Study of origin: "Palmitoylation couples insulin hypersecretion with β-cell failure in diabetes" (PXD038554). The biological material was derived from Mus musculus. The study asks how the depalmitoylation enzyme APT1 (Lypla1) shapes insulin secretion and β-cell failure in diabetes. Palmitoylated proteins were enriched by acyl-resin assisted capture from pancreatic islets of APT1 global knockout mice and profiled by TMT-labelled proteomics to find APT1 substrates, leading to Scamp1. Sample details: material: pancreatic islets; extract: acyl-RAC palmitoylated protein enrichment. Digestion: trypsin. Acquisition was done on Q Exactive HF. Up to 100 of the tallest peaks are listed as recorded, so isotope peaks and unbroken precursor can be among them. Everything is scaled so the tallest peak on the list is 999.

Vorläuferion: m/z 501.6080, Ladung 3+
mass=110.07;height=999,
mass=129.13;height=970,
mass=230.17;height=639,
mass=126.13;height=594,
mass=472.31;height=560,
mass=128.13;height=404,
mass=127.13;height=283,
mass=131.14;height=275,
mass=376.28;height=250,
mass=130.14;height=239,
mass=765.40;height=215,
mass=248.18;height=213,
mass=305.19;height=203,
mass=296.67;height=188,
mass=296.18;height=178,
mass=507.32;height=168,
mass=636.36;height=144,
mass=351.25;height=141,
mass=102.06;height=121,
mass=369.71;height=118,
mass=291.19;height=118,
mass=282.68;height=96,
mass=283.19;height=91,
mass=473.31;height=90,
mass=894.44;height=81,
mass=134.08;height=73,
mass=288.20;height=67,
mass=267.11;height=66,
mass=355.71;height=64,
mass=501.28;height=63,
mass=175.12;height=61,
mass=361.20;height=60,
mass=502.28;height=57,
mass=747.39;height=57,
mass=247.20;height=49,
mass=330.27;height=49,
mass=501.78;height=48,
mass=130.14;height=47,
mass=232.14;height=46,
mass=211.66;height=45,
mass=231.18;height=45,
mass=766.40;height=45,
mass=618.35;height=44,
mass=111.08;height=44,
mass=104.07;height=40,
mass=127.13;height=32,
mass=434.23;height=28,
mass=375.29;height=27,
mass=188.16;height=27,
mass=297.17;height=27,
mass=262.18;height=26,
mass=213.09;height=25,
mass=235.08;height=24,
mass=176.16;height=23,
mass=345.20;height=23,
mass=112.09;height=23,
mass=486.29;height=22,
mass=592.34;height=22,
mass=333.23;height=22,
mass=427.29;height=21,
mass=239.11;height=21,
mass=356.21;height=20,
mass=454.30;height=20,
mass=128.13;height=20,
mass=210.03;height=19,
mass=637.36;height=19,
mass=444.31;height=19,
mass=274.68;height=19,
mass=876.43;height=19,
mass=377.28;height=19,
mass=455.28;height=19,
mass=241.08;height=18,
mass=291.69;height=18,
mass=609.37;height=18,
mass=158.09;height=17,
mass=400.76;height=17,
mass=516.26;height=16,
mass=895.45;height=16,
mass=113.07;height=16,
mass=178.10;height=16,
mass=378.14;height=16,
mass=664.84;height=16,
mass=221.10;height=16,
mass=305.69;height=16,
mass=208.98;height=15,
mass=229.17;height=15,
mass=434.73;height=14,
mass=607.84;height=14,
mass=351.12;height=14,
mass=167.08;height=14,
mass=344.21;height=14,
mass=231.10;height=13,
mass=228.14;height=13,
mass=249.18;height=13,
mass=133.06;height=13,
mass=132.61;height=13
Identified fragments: imm. H = 110.07; reporter = 129.13; whole tag = 230.17; reporter = 126.13; b2 = 472.31; reporter = 128.13; reporter = 127.13; reporter = 131.14; y1 = 376.28; reporter = 130.14; y4 = 765.40; b3++ = 305.19; b3-NH3++ = 296.67; b3-H2O++ = 296.18; y2 = 507.32; y3 = 636.36; imm. E = 102.06; b4++ = 369.71; b2 isotope = 473.31; y5 = 894.44; int. HE = 267.11; b4-NH3++ = 361.20; y4-H2O = 747.39; a1 = 330.27; reporter = 130.14; whole tag isotope = 231.18; y4 isotope = 766.40; y3-H2O = 618.35; imm. H isotope = 111.08; reporter = 127.13; b5++ = 434.23; b3-NH3++ isotope = 297.17; b3-NH3 = 592.34; int. HE-CO = 239.11; b2-H2O = 454.30; reporter = 128.13; y3 isotope = 637.36; a2 = 444.31; y5-H2O = 876.43; y1 isotope = 377.28; b2-NH3 = 455.28; b3 = 609.37; y6++ = 516.26; y5 isotope = 895.45; b3++ isotope = 305.69; b5++ isotope = 434.73; b2-NH3++ = 228.14
Top hit: (tmt)-KNHEEEMK(tmt)
Posterior probability: 0.65
Next best: K(tmt)NHEEEMK(tmt) (confidence 0.25)
Precursor neutral mass: 1501.802 Da